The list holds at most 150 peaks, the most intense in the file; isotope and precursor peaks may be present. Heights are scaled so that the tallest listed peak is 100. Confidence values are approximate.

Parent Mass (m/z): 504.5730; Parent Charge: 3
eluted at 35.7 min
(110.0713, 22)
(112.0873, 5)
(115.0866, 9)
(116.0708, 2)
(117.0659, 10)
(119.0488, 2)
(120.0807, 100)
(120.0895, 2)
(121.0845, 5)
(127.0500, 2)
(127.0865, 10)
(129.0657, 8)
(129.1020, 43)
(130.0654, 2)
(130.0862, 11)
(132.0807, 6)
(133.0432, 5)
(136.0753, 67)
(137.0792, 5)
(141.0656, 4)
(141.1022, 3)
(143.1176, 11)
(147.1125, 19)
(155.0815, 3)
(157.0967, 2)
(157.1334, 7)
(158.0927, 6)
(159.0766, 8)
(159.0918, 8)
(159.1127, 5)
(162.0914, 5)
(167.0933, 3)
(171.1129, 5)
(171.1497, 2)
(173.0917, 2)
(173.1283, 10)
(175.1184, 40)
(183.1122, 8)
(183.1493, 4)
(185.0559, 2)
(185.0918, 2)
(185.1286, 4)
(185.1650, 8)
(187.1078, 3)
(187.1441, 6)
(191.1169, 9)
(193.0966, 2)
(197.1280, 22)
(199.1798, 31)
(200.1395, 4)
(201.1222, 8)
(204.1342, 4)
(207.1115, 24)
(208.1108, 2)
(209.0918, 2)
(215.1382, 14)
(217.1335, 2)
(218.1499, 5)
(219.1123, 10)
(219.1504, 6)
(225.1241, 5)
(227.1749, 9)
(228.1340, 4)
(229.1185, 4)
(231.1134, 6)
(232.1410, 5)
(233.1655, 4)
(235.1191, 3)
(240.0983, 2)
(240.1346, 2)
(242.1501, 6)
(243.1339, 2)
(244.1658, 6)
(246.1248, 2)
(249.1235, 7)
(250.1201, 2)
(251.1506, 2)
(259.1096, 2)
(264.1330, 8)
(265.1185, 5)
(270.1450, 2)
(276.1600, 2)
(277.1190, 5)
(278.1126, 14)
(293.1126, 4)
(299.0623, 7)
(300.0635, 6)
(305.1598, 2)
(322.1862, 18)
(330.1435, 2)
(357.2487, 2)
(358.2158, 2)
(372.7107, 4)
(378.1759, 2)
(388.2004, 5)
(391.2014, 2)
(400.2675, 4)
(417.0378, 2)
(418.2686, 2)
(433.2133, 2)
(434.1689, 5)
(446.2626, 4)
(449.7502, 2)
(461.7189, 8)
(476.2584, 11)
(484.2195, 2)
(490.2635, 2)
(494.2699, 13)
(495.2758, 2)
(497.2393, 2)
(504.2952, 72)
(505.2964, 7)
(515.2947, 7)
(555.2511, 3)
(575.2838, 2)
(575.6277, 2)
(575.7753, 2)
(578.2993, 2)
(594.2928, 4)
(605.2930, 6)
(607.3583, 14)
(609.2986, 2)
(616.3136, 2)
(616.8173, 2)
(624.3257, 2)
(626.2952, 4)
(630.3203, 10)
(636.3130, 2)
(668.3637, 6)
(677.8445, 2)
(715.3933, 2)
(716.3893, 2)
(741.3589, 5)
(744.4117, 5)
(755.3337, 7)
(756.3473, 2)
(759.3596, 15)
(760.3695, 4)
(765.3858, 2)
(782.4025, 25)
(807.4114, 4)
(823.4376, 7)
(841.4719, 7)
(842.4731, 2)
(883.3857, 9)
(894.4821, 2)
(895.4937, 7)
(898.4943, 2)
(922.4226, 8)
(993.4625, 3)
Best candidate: ELEFAYEDDRPK
ID confidence: secure
Close rivals: nothing close
PTMs: none; Mass error: +2.1 ppm; Species: Phaeodactylum tricornutum
Marked peaks: 112.0873 (imm. R-NH3), 120.0807 (imm. F), 121.0845 (imm. F isotope), 129.1020 (y1-H2O+), 130.0862 (y1-NH3+), 136.0753 (imm. Y), 137.0792 (imm. Y isotope), 147.1125 (y1+), 215.1382 (a2+), 225.1241 (b2-H2O+), 243.1339 (b2+), 244.1658 (y2+), 400.2675 (y3+), 461.7189 (y7++), 497.2393 (y8++), 515.2947 (y4+), 626.2952 (y10-H2O++), 630.3203 (y5+), 741.3589 (y6-H2O+), 759.3596 (y6+), 760.3695 (y6+ isotope), 922.4226 (y7+), 993.4625 (y8+)

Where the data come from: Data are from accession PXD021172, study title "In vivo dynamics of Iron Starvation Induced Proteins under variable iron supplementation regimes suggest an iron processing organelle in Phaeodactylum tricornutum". Species of origin: Phaeodactylum tricornutum. Recorded for this sample: material: cells. For digestion, trypsin was used. The instrument used was Q Exactive Plus.